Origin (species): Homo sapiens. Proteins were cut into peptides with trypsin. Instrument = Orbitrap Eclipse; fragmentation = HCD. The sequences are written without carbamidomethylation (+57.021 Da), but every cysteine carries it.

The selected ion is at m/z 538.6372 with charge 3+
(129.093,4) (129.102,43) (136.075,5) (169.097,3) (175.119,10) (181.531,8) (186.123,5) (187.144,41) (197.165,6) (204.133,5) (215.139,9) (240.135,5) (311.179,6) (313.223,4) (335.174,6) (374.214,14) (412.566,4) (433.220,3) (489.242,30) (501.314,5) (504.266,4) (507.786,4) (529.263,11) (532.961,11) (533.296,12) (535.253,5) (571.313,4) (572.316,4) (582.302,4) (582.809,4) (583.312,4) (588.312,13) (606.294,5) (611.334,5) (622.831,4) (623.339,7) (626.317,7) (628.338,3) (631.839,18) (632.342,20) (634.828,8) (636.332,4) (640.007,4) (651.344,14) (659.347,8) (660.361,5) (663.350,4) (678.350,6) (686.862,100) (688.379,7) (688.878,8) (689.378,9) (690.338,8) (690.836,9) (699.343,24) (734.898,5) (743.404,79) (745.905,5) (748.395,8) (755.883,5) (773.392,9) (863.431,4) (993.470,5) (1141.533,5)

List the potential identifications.
KLAGTERDLEAIAAR (almost certain, 99%)

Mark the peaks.
- y1, 175.119
- y5, 501.314
- y9++, 507.786
- y11++, 622.831
- y12++, 651.344
- y13++, 686.862
- y14++, 743.404
- b3, 313.223
- y13-NH3++, 678.350
- b6-NH3, 583.312
- prec-NH3+++, 532.961
- prec-NH3+++ 13C, 533.296

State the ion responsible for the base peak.
What appears at m/z 686.862 is y13++, namely the last 13 residues (AGTERDLEAIAAR), charge 2+.

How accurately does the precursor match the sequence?
Compared with the calculated m/z (538.6372), the error amounts to +0.1 ppm.